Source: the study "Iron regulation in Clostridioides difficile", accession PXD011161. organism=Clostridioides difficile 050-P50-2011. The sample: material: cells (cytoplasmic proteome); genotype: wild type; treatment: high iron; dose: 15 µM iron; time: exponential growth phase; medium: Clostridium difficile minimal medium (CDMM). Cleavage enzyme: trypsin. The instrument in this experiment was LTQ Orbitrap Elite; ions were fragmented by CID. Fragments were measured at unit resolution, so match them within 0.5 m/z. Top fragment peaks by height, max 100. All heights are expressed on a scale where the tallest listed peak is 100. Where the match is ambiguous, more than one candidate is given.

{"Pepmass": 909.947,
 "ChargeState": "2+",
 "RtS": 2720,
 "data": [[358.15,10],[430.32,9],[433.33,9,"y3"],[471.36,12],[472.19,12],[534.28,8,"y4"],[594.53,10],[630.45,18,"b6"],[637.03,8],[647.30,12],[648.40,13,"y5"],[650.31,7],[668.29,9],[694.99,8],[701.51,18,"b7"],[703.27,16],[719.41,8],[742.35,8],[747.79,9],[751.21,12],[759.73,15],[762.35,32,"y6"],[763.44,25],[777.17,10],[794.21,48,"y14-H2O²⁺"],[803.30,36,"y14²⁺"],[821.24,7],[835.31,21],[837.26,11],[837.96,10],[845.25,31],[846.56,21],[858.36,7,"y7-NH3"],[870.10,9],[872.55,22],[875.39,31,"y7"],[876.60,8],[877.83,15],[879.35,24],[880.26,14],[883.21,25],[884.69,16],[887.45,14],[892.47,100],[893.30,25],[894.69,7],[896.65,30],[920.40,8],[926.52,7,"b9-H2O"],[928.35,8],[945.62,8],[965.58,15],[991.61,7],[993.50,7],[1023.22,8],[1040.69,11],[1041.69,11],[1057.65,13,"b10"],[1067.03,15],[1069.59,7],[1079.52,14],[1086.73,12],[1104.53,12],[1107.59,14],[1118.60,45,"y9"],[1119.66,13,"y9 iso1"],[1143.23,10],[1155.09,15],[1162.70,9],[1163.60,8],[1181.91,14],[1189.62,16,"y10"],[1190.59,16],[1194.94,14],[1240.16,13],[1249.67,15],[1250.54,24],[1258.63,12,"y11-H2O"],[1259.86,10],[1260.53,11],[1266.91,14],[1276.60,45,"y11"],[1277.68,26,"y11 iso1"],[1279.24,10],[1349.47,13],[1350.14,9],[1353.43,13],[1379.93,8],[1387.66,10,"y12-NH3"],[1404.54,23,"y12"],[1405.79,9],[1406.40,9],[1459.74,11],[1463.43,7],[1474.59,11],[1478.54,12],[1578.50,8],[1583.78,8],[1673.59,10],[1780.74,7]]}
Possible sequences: {"TLSLQSANEINNTEER": "firm, 99%"}
PTMs: none
Share of listed intensity explained: 28%
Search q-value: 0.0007
From protein: Flagellin (fliC, Q18CX7)
Location: 92-107